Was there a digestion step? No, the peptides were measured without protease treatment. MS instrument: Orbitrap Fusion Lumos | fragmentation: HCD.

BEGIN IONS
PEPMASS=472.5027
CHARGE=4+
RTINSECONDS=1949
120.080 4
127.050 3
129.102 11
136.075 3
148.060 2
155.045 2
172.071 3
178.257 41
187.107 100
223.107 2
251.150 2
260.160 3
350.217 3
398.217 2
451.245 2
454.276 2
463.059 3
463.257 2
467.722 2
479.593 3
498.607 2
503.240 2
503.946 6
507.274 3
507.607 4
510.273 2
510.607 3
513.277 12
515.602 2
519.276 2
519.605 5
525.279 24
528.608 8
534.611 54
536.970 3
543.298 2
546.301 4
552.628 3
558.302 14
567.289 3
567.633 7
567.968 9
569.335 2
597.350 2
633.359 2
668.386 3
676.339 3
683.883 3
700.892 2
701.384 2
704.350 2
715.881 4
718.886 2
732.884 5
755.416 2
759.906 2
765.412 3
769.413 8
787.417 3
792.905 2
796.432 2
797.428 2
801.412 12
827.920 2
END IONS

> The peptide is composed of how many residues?
Length: 17 residues.

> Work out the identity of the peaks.
187.11: y2 | 172.07: b2 | 704.35: b6 | 467.72: b8(2+) | 503.24: b9(2+) | 567.29: b10(2+) | 676.34: b12(2+) | 732.88: b13(2+) | 801.41: b14(2+) | 534.61: b14(3+) | 567.63: b15(3+) | 155.05: b2-NH3 | 792.91: b14-NH3(2+) | 251.15: int LH | 350.22: int LHV | 398.22: int FLH | 120.08: imm. F | 567.97: b15(3+) M+1

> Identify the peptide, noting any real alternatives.
GNTM[Oxidation]RKTEAKAFLHVPA
Reliability: very high, 99%